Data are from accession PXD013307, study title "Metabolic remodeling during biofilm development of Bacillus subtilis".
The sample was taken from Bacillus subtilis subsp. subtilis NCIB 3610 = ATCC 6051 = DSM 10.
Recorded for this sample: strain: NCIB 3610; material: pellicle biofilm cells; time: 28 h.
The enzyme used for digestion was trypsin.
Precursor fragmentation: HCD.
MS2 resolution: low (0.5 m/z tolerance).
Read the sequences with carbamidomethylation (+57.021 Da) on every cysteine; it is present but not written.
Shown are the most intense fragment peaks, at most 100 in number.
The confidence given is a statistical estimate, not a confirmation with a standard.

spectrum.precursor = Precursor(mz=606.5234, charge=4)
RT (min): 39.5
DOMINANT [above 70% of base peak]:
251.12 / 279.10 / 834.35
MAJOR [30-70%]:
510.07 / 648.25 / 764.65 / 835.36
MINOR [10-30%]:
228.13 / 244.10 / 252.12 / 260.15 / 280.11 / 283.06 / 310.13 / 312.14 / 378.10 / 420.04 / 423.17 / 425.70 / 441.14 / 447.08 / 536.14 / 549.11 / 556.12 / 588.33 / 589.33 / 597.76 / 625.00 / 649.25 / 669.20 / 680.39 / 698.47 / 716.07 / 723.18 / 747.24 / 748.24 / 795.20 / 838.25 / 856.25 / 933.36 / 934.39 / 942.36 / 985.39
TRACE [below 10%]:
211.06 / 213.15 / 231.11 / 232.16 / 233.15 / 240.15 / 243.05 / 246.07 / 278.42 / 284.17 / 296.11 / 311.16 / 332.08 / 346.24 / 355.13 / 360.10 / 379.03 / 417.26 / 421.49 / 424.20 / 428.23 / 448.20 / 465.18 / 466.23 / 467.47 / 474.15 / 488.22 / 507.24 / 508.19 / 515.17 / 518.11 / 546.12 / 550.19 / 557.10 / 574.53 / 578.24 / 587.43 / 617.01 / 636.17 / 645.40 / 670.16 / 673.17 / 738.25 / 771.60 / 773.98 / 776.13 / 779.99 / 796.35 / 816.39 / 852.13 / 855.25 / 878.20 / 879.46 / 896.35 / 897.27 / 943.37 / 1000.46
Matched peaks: y2 +HR (312.14) | y3 +E (441.14) | y4 +D (556.12) | y4(2+) (279.10) | y5 +L (669.20) | y6 +W (855.25) | y7 +S (942.36) | y11(2+) (680.39) | y12(2+) +A (716.07) | y13(2+) +P (764.65) | y13(3+) (510.07) | b4 (423.17) | b5 +I (536.14) | b7 +SD (738.25) | b8 +G (795.20) | b9 +T (896.35) | y6-17 (838.25) | y15-18(2+) (834.35) | b4 13C (424.20) | y4 13C (557.10) | y5 13C (670.16) | b8 13C (796.35) | y7 13C (943.37)
Proposed sequence: DGLHISDGTPAADCASWLDEHR
Confidence: probable
Precursor error: +1.5 ppm
Share of listed intensity explained: 33%
Backbone bonds with an ion: 13 of 21
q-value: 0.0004
Protein match: Homocysteine S-methyltransferase YbgG (ybgG, O31463)
Position in protein: 199-220
Organism: Bacillus subtilis